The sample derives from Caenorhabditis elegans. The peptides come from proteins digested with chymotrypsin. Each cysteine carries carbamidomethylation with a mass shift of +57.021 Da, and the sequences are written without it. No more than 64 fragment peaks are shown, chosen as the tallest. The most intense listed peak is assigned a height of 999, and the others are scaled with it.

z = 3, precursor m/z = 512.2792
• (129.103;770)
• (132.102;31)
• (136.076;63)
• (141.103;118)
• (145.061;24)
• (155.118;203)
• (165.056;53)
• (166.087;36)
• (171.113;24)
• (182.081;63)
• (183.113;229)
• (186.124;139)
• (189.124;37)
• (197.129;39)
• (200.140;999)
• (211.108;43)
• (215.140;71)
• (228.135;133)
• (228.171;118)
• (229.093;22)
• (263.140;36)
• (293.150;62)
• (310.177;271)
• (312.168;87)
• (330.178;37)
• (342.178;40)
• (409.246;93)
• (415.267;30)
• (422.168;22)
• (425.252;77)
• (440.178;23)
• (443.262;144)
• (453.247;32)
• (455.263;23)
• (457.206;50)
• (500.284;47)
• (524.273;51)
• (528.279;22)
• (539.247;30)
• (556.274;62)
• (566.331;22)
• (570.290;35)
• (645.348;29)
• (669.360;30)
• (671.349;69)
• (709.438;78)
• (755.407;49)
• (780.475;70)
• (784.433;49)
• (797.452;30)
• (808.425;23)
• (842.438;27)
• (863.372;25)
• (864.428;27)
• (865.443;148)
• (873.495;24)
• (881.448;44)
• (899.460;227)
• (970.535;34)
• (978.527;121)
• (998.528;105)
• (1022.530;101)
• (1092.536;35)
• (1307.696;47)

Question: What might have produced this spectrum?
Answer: NIGSGKLGGNLDVKY
Match confidence: confident

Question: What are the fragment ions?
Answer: y(1) at 182.081; y(2) at 310.177; y(3) at 409.246; y(4) at 524.273; y(7) at 808.425; y(8) at 865.443; y(9) at 978.527; y(13) at 1307.696; b(2) at 228.135; b(9) at 784.433; y(2)-NH3 at 293.150; y(13)-H2O++ at 645.348; b(2)-NH3 at 211.108; b(10)-NH3 at 881.448; a(2) at 200.140; internal-GGN at 229.093; internal-GSGK at 330.178; internal-LGGN at 342.178; imm(Y) at 136.076

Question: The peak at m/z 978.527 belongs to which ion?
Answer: Identity of m/z 978.527: y(9) - the last 9 residues (LGGNLDVKY), charge 1+.